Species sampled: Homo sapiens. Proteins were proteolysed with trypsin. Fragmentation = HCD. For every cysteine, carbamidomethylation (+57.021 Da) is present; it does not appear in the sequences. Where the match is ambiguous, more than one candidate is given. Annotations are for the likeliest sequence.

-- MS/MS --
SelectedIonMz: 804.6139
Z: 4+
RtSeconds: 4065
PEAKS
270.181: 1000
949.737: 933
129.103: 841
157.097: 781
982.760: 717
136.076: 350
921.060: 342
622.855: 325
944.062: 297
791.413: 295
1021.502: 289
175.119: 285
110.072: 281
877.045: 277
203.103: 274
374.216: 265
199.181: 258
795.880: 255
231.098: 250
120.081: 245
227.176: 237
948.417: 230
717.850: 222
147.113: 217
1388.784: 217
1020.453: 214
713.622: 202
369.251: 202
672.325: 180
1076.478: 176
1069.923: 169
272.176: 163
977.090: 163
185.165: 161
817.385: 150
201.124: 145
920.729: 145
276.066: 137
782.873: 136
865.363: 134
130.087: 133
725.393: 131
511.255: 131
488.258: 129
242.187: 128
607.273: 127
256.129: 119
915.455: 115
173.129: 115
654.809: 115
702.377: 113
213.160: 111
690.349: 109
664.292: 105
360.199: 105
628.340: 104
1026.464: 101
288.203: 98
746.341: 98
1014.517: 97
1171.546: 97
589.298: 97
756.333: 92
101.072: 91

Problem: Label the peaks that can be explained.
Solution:
| m/z | ion |
|---|---|
| 175.119 | y1 +R |
| 374.216 | y3 +AQ |
| 746.341 | y6 +QED |
| 817.385 | y7 +A |
| 948.417 | y8 +M |
| 1076.478 | y9 +Q |
| 607.273 | y10^2 +H |
| 664.292 | y11^2 +N |
| 877.045 | y22^3 |
| 920.729 | y23^3 +M |
| 949.737 | y24^3 +S |
| 982.760 | y25^3 +V |
| 1020.453 | y26^3 +L |
| 157.097 | b1 +[Carbamyl]-L |
| 270.181 | b2 +L |
| 369.251 | b3 +V |
| 129.103 | a1 |
| 242.187 | a2 |
| 173.129 | SI-CO internal |
| 185.165 | LV-CO internal |
| 201.124 | SI internal |
| 213.160 | LV internal |
| 101.072 | immonium Q |
| 110.072 | immonium H |
| 921.060 | y23^3 isotope |

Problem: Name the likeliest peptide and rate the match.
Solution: [Carbamyl]-LLVSMCQGNRDENQSINHQMAQEDAQR
Reliability: 0.99

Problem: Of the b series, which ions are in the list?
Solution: b1, b2 and b3.

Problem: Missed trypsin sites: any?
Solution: Uncut after R10; total 1.

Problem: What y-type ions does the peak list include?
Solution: y1, y3, y6, y7, y8, y9, y10, y11, y22, y23, y24, y25 and y26.